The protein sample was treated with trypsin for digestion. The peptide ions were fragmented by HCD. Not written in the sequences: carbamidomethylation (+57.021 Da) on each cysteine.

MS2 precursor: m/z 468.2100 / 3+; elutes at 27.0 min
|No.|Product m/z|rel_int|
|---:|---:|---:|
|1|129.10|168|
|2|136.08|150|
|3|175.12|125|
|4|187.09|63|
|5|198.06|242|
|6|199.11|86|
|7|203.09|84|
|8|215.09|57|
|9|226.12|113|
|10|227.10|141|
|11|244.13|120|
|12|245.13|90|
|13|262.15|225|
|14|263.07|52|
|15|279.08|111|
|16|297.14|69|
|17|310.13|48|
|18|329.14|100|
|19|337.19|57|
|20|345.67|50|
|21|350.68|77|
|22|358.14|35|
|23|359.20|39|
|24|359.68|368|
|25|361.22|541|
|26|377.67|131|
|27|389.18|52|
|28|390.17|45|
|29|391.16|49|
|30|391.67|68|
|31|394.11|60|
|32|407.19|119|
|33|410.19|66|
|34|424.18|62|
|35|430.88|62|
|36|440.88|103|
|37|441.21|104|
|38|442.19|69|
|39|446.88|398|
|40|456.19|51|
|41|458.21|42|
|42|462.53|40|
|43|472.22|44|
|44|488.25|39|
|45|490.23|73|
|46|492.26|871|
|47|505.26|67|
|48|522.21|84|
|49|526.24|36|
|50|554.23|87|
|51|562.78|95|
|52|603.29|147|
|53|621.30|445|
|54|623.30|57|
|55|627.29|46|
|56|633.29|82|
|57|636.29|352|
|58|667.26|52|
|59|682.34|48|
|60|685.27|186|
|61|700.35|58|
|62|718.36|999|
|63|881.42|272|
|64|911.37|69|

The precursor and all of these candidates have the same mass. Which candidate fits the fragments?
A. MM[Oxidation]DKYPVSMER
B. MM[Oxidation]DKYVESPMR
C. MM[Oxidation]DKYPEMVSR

Option: C; peptide: MM[Oxidation]DKYPEMVSR. Matching the b and y ions to the spectrum gives 14 for A, 12 for B and 19 for C.

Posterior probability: 85%
Not ruled out: M[Oxidation]MDKYPEMVSR, 10%
Annotation, taking the likeliest candidate:
136.08 → immonium Y
175.12 → y1
199.11 → internal PE-CO
215.09 → b2-CH4SO
227.10 → internal PE
244.13 → internal DK
245.13 → y2-NH3
262.15 → y2
263.07 → internal M[Oxidation]D
279.08 → b2
350.68 → y6-H2O^2
358.14 → internal PEM
359.68 → y6^2
361.22 → y3
390.17 → internal YPE
391.16 → internal M[Oxidation]DK
391.67 → b6^2
394.11 → b3
407.19 → internal DKY
441.21 → y7^2
446.88 → prec-CH4SO^3
456.19 → b7^2
458.21 → b4-CH4SO
462.53 → prec-NH3^3
492.26 → y4
505.26 → y8^2
522.21 → b4
554.23 → internal M[Oxidation]DKY
562.78 → y9^2
603.29 → y5-H2O
621.30 → y5
627.29 → y10-H2O^2
636.29 → y10^2
667.26 → b5-H2O
685.27 → b5
700.35 → y6-H2O
718.36 → y6
881.42 → y7
911.37 → b7